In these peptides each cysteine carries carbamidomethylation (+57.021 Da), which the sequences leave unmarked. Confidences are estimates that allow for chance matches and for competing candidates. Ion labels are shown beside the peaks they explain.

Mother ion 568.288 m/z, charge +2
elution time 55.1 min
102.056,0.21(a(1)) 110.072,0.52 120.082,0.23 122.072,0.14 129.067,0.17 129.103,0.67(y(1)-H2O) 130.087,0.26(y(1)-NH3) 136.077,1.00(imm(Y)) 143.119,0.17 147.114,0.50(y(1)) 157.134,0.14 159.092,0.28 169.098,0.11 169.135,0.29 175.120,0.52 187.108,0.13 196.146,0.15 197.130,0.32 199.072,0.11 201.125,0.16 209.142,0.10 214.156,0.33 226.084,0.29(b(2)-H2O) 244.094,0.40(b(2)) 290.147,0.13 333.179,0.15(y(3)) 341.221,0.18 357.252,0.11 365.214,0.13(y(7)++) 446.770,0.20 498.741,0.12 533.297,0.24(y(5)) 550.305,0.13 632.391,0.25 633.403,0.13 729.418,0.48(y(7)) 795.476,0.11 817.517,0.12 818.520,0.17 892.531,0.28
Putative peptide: ENYPVSLADK
Match confidence: 99%
Competing matches: none
PTMs: none
Monoisotopic mass: 1134.5557 Da
Matched intensity: 43%
Bonds covered: 5 of 9
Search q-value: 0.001
From protein: Oxidoreductase-like domain-containing protein (CAALFM_C401930CA, Q5AMP6)
Position in protein: 176-185
Observed mass: 1134.561 Da
Order not fixed by the main ion series: E1-N2, P4-V5, S6-L7, A8-D9

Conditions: Sample organism: Candida albicans. Conditions of this sample: material: isolated mitochondria; extract: FASP trypsin digest. The proteins had been digested by trypsin. MS/MS on LTQ Orbitrap Elite, fragmentation by HCD.